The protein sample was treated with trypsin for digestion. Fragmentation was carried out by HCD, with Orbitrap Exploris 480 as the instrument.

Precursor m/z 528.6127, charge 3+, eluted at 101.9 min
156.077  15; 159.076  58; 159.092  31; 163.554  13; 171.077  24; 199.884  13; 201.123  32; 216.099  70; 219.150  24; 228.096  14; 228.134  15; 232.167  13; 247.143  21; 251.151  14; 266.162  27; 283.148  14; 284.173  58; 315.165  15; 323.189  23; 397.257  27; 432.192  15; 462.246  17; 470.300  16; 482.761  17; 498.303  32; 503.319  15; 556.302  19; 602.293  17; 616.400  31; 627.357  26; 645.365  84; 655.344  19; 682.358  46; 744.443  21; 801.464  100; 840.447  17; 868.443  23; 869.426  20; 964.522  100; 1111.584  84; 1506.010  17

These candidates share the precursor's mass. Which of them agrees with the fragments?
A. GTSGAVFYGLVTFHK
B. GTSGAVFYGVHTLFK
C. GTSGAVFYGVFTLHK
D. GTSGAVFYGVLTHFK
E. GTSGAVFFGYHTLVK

Select C (GTSGAVFYGVFTLHK). b and y ions matched: 8 for A, 9 for B, 12 for C, 9 for D and 5 for E.

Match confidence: almost certain, 99%
Labelled peaks: 159.076 -> b2, 216.099 -> int. SGA, 219.150 -> int. VF-CO, 228.096 -> b3-H2O, 228.134 -> int. GAV, 247.143 -> int. VF, 251.151 -> int. LH, 266.162 -> y2-H2O, 284.173 -> y2, 315.165 -> int. SGAV, 323.189 -> y5++, 397.257 -> y3, 482.761 -> y8++, 498.303 -> y4, 556.302 -> y9++, 602.293 -> b7-H2O, 627.357 -> y5-H2O, 645.365 -> y5, 744.443 -> y6, 801.464 -> y7, 964.522 -> y8, 1111.584 -> y9